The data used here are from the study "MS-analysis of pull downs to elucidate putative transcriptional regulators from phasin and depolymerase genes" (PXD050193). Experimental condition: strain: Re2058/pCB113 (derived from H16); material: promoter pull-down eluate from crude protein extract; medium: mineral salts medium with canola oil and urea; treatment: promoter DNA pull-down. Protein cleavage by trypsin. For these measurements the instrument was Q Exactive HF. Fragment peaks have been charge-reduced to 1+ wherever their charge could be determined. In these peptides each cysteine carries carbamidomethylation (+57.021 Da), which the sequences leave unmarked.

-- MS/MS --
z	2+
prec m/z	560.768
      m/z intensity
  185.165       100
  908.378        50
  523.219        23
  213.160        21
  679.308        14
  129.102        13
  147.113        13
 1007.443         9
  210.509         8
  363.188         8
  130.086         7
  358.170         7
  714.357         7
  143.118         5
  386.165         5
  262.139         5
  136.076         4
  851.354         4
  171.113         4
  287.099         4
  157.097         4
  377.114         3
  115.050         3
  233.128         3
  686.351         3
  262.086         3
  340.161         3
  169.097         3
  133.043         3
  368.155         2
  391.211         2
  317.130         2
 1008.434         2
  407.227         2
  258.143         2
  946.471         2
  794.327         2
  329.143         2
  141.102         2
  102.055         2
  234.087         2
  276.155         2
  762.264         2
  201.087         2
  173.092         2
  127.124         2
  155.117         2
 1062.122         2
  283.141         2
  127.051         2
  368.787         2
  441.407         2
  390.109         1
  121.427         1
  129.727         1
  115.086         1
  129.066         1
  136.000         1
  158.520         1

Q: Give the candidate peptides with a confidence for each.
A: IVGGDGVCTDK (prob. 0.99)

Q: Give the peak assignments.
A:
115.050,int. GG
129.102,y1-H2O
130.086,y1-NH3
133.043,Imm-C(cam)
147.113,y1
157.097,int. VG
185.165,a2
213.160,b2
262.086,int. CT
262.139,y2
287.099,int. GGDG
317.130,int. GVC
329.143,int. VGGD
340.161,y6++
363.188,y3
377.114,int. CTD
523.219,y4
679.308,y6
794.327,y7
851.354,y8
908.378,y9
1007.443,y10